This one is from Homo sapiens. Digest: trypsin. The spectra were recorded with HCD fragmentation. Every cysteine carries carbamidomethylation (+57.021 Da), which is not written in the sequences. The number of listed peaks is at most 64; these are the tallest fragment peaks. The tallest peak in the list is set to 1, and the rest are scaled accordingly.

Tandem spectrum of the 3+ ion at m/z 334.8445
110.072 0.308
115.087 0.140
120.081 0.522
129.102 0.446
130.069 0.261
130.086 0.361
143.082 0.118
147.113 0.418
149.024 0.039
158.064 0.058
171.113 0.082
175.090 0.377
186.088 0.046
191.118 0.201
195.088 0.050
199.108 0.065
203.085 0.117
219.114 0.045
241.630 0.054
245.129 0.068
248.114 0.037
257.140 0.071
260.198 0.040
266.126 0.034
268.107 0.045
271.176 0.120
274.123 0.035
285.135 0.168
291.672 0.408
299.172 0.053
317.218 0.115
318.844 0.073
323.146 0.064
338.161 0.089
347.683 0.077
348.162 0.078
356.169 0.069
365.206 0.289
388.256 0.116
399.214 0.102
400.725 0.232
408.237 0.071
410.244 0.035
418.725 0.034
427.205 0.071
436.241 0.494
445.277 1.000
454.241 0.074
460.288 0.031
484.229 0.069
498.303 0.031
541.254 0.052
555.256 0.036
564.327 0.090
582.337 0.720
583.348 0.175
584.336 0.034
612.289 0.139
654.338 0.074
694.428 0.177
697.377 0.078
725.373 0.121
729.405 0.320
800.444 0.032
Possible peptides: {"MAAFHGAGLK": "99%"}
Modified residues: none | Calculated mass: 1001.5117 Da | Precursor mass error: -0.0 ppm | Explained intensity: 75% | Source protein: A disintegrin and metalloproteinase with thrombospondin motifs 4 (ADAMTS4, O75173) | Order not shown by the fragments: none
Peaks accounted for: {"Imm-H": 110.07, "AA-CO internal": 115.09, "Imm-F": 120.08, "y1-H2O": 129.10, "y1-NH3": 130.09, "AA internal": 143.08, "y1": 147.11, "GL internal": 171.11, "a2": 175.09, "GAG internal": 186.09, "AF-CO internal": 191.12, "HG internal": 195.09, "b2": 203.09, "AF internal": 219.11, "FH-CO internal": 257.14, "y2": 260.20, "HGA internal": 266.13, "b3": 274.12, "FH internal": 285.14, "y6++": 291.67, "GAGL internal": 299.17, "y3": 317.22, "HGAG internal": 323.15, "AFH internal": 356.17, "y7++": 365.21, "y4": 388.26, "y8++": 400.73, "y9++": 436.24, "y5": 445.28, "y6": 582.34, "y7": 729.41, "y8": 800.44}